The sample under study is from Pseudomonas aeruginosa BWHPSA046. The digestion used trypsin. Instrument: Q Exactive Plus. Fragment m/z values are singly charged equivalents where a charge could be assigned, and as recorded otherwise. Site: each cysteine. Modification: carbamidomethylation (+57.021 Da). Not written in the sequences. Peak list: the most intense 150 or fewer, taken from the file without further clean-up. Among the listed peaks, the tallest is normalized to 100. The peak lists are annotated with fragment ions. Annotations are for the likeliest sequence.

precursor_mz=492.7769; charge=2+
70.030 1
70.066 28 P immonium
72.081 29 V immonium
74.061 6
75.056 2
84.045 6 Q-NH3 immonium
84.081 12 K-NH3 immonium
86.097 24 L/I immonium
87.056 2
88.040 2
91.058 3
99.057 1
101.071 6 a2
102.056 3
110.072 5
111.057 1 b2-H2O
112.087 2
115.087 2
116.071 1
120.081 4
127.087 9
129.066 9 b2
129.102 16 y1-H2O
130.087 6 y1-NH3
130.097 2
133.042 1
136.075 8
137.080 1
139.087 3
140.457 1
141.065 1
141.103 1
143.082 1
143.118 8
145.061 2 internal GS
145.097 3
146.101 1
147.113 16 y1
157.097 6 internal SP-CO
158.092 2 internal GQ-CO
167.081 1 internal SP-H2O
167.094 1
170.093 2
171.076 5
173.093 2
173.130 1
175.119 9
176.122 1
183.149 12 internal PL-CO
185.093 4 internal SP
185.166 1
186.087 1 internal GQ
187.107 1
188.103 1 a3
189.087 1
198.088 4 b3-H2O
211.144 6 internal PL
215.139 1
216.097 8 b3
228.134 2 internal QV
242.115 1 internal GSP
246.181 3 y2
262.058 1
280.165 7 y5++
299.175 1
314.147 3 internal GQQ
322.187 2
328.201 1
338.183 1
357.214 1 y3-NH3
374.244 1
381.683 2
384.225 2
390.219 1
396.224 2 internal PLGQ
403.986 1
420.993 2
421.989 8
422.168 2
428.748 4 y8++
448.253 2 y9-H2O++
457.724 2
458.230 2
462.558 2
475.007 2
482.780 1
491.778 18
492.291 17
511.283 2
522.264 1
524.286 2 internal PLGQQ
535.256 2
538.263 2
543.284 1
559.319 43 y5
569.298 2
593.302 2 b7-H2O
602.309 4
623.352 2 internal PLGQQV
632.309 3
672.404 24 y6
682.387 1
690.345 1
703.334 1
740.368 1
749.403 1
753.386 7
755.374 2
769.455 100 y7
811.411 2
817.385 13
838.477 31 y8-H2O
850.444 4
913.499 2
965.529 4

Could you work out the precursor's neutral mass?
First m/z − 1.00728, then × 2: 983.539 Da.

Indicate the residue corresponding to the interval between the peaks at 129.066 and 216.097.
A difference of 87.031 is observed; it matches serine (S), residue mass 87.032.

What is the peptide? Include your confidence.
AGSPLGQQVK (confidence 99%)

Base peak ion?
m/z 769.455 is identified as y7, representing the last 7 residues (PLGQQVK), charge 1+.

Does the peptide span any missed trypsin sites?
Count: 0.